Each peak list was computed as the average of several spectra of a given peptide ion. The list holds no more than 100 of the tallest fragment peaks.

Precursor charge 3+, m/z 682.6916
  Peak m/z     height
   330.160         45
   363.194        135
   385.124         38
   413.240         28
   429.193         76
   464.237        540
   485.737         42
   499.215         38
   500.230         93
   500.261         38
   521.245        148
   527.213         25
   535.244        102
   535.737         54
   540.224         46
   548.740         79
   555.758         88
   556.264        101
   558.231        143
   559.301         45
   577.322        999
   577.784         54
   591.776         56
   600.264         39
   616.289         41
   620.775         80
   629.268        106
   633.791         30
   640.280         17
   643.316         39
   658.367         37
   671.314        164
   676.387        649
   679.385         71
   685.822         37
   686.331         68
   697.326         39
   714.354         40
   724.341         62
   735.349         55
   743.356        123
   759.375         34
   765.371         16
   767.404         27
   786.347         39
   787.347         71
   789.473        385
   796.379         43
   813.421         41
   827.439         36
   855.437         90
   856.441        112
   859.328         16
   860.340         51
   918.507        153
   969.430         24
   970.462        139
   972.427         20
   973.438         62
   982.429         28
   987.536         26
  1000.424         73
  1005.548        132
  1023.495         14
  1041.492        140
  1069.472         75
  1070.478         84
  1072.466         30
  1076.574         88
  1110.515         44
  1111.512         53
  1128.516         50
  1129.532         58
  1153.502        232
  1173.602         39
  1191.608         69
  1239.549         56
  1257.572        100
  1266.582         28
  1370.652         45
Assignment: IEGEELALDASELVITSTR (prob. 99%)
Formula: C87H148N22O34
Theoretical neutral mass: 2045.0528 Da
Backbone bonds with an ion: 12 of 18
From protein: Sucrose-phosphate synthase (SPS, P31927)
Protein's organism: Zea mays
Assignments:
* 577.322 = y5
* 676.387 = y6
* 464.237 = y4
* 789.473 = y7
* 671.314 = b6
* 918.507 = y8
* 558.231 = b5
* 1041.492 = b10
* 970.462 = b9
* 363.194 = y3
* 1005.548 = y9
* 1257.572 = b12
* 855.437 = b8
* 1076.574 = y10
* 429.193 = b4
* 1191.608 = y11
* 724.341 = b7-H2O
* 1129.532 = b11 13C
* 1239.549 = b12-H2O
* 1111.512 = b11-H2O 13C
* 1128.516 = b11
* 540.224 = b5-H2O
* 1370.652 = b13
* 330.160 = int(SEL)
* 559.301 = y5-H2O
* 1110.515 = b11-H2O
* 1173.602 = y11-H2O
* 643.316 = a6
* 658.367 = y6-H2O
* 827.439 = a8
* 413.240 = int(LALD)
* 987.536 = y9-H2O
* 1023.495 = b10-H2O

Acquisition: Species of origin: Zea mays. The fragments were produced by CID.